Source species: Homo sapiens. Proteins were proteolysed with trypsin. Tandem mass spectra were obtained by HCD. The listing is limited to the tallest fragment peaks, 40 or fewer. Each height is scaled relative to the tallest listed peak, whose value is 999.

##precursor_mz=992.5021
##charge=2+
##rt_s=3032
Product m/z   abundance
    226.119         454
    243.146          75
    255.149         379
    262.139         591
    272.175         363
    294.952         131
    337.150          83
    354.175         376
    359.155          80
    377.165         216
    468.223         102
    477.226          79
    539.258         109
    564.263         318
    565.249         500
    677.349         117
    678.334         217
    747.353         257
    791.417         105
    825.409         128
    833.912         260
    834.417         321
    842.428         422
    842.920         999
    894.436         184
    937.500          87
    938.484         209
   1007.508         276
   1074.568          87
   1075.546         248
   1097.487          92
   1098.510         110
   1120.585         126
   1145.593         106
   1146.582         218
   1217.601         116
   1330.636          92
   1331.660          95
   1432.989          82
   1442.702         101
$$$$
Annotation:
262.139 → y2
377.165 → y3
565.249 → y5
678.334 → y6
791.417 → y7
938.484 → y8
1075.546 → y9
1146.582 → y10
1331.660 → y12
842.920 → y15²⁺
359.155 → y3-H2O
1442.702 → y13-NH3
833.912 → y15-H2O²⁺
272.175 → a2
226.119 → internal PQ
354.175 → internal PQQ
468.223 → internal PQQN
539.258 → internal PQQNA
834.417 → y15-H2O²⁺ M+1
Peptide call: WLPQQNAAHFLLSTN(deam)DK
Est. probability: 99%
Competing matches: none in contention
Modified residues: deamidation on N15
Molecular formula: C90H134N24O27
Precursor mass error: +2.3 ppm
Matched intensity: 62%
Bonds covered: 10 of 16